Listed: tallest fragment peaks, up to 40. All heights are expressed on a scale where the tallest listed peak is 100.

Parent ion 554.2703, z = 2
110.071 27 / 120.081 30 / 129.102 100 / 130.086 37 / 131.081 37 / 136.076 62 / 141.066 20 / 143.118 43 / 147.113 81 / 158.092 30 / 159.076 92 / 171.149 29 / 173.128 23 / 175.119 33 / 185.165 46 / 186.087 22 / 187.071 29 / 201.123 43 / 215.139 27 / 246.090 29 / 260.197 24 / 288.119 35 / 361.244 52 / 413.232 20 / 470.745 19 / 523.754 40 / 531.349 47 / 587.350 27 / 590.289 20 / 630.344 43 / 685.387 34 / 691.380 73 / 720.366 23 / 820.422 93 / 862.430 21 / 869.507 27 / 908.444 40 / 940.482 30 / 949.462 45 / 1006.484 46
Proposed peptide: TGEEC[+57.0215]GLTIK
Probability: 0.99
Lower-ranked matches: none
Mods: carbamidomethylation on C5; Elemental formula: C45H78N12O18S; Precursor error: -1.6 ppm; Cleavages seen: 8 of 9; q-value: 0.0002; Measured neutral mass: 1106.526 Da; Residues the ladder does not order: G6-L7
Annotated peaks:
- y1-18, 129.102
- y1-17, 130.086
- a2, 131.081
- b2-18, 141.066
- y1, 147.113
- b2, 159.076
- internal GE, 187.071
- internal LT, 215.139
- y2, 260.197
- b3, 288.119
- y3, 361.244
- y5, 531.349
- y6, 691.380
- y7, 820.422
- y8, 949.462
- y9, 1006.484

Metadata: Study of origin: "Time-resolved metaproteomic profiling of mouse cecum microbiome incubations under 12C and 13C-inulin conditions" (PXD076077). The peptides result from digestion with trypsin. Measured on Orbitrap Fusion (HCD).